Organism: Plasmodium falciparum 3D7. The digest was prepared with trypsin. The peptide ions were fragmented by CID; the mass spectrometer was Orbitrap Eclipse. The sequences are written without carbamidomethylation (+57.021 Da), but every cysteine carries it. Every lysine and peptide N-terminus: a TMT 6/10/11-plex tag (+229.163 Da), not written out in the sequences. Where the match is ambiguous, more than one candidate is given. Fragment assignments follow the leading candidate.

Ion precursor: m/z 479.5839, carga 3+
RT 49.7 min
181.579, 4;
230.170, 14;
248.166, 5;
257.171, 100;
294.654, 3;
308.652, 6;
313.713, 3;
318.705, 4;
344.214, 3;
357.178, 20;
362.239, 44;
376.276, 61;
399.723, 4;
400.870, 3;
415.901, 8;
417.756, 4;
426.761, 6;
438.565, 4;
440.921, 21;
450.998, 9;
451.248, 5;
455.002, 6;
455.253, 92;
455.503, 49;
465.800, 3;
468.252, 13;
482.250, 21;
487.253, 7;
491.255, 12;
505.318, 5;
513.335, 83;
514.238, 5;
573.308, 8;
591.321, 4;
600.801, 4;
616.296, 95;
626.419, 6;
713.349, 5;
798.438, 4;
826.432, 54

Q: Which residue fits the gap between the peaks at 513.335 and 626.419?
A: Gap 113.084: leucine or isoleucine (L/I), residue mass 113.084.

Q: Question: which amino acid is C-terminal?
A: K, that is, lysine.

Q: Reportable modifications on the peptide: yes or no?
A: Yes, it is modified: phosphorylation on S3.

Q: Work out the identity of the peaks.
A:
y1+	376.276
y2+	513.335
y2++	257.171
y3+	626.419
y3++	313.713
y4++	362.239
y5++	426.761
y5-H2O++	417.756
b3-H3PO4+	487.253
b4-H3PO4+	616.296
b5-H3PO4+	713.349
b6-H3PO4+	826.432
b7-H3PO4++	482.250
tag ion	230.170

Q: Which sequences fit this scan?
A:
  MGS(ph)EPIHK | 99%

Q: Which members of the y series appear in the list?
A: y1, y2, y3, y4 and y5.

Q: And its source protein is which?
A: Regulator of chromosome condensation, putative (PF3D7_0418600, Q8I1Q1), residues 1686 to 1693.

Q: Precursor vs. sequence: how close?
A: Computed m/z 479.5840, giving -0.1 ppm error.